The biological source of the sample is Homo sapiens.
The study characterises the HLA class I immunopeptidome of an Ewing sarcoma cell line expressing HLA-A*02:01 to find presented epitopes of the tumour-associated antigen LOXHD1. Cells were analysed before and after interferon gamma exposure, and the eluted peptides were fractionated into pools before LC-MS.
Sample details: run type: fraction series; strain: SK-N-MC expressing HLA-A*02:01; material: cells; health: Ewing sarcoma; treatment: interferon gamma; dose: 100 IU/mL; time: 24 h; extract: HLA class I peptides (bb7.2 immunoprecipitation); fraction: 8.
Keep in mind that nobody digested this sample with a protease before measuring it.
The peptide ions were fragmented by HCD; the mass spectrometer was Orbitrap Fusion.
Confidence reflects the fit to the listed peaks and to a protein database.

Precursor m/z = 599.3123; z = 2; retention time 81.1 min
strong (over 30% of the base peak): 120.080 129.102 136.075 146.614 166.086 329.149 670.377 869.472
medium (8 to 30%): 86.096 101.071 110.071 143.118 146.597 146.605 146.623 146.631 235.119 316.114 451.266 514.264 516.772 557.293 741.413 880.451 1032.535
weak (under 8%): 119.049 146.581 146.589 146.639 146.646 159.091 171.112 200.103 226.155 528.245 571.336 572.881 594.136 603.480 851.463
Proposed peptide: KLDEALAQYF [99%]
Mods: none; Share of listed intensity explained: 59%; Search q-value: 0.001; Protein match: DNA topoisomerase 3-alpha (TOP3A, Q13472); Taxon: Homo sapiens; Order not shown by the fragments: K1-A5
Assignments:
ion	m/z
imm(L/I)	86.096
imm(Q)	101.071
imm(F)	120.080
imm(Y)	136.075
y1+	166.086
internal AQ	200.103
internal DEA	316.114
y2+	329.149
b9++	516.772
y4+	528.245
b5+	557.293
b6+	670.377
b7+	741.413
b8-H2O+	851.463
b8+	869.472
b9+	1032.535